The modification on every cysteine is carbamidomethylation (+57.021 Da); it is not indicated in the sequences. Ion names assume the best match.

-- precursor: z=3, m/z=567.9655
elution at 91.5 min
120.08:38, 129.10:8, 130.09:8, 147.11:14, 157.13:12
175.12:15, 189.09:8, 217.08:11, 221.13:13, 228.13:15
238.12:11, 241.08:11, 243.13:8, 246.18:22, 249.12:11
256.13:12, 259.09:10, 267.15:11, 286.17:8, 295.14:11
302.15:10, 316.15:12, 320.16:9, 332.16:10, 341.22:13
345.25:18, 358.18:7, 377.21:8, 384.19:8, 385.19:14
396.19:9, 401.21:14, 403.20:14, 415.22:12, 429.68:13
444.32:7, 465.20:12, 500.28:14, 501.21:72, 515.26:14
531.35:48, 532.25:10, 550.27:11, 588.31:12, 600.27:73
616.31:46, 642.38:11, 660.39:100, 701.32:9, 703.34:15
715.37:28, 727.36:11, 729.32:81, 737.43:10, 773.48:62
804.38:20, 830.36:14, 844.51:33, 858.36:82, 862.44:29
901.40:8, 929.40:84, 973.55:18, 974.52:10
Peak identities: 175.12 (y1); 401.21 (y3); 515.26 (y4); 616.31 (y5); 715.37 (y6); 862.44 (y7); 228.13 (b2); 341.22 (b3); 727.36 (b7); 384.19 (y3-NH3); 120.08 (F immonium)
Best match: VQIVGDDIFVTNPER (confidence 0.99)
Modified residues: none; Elemental formula: C75H120N20O25; Calculated mass: 1700.8733 Da; Precursor error: +0.8 ppm; Matched intensity: 17%; Backbone bonds with an ion: 9 of 14; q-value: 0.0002; Source protein: Enolase (eno, P9WNL1); Residues whose order the peaks leave open: V1-Q2, V4-D7, P13-E14
Another precursor seems to contribute: NRDDVEEALESVVVK/3 at m/z 567.96, with 147.11 (y1); 246.18 (y2); 345.25 (y3); 444.32 (y4); 501.21 (b4); 531.35 (y5); 600.27 (b5); 660.39 (y6); 729.32 (b6); 773.48 (y7); 844.51 (y8); 858.36 (b7); 929.40 (b8); 973.55 (y9)

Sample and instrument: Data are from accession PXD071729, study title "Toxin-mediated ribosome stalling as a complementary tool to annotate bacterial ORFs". Organism of origin: Mycobacterium tuberculosis H37Rv. Digest: trypsin. The instrument in this experiment was Orbitrap Eclipse.